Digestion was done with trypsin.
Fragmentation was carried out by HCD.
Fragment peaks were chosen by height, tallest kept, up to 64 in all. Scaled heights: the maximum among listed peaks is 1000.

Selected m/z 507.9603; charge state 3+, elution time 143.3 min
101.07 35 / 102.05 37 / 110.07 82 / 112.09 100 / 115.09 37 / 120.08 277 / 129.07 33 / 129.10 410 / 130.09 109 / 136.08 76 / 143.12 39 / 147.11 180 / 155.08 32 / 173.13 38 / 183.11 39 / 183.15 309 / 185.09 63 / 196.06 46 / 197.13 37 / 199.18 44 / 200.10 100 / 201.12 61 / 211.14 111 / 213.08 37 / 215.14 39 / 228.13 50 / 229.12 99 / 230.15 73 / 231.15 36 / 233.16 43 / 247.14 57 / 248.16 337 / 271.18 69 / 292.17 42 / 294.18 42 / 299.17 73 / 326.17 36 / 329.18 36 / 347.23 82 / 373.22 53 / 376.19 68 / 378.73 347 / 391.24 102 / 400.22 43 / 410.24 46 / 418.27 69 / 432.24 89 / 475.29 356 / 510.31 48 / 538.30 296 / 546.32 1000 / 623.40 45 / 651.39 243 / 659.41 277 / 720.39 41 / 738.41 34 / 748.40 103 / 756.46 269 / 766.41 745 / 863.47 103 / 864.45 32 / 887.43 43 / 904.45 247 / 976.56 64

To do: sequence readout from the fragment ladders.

A precursor at m/z 507.9603 with charge 3+ means a neutral mass of 1520.859 Da.

y ladder as read from the C-terminus, with water plus a proton (19.018) as the base:
y1 147.11: +128.09 = K
y2 248.16: +101.05 = T
y3 347.23: +99.07 = V
y4 418.27: +71.04 = A
y5 475.29: +57.02 = G
y6 546.32: +71.03 = A
y7 659.41: +113.09 = L/I
y8 756.46: +97.05 = P
Last y -> MH+ (whole peptide): 765.41 = unidentified residues

Start at 1.007 (a proton) and follow the b series from the N-terminus:
b2 292.17: +291.16 = tentatively K + Y, order unknown
b3 391.24: +99.07 = V
b4 538.30: +147.06 = F
b5 651.39: +113.09 = L/I
b6 766.41: +115.02 = D
b7 863.47: +97.06 = P
b8 976.56: +113.09 = L/I

What the steps support is (291.16 Da)VFLDPLAGAVTK; they leave the rest open. Each L may be isoleucine.

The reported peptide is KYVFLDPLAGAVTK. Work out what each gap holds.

The gap of 291.16 is KY, calculated 291.158.
Peptide mass: 1520.860 Da (calculated).

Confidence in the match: confident, 99%
Identified fragments: 546.32: y6; 766.41: b6; 129.10: y1-H2O; 475.29: y5; 378.73: y8²⁺; 248.16: y2; 183.15: internal-PL-CO; 538.30: b4; 120.08: immonium F; 659.41: y7; 756.46: y8; 651.39: b5; 147.11: y1; 211.14: internal-PL; 130.09: y1-NH3; 863.47: b7; 748.40: b6-H2O; 391.24: b3; 200.10: internal-AGA; 229.12: internal-LD; 432.24: b7²⁺; 347.23: y3; 136.08: immonium Y; 299.17: internal-AGAV; 230.15: y2-H2O; 418.27: y4; 376.19: internal-FLD; 976.56: b8; 185.09: internal-DP-CO; 201.12: y4-NH3²⁺; 247.14: internal-VF; 373.22: b3-H2O; 228.13: internal-GAV; 510.31: a4; 410.24: internal-PLAGA; 292.17: b2; 213.08: internal-DP; 101.07: internal-AG-CO; 738.41: a6; 129.07: internal-AG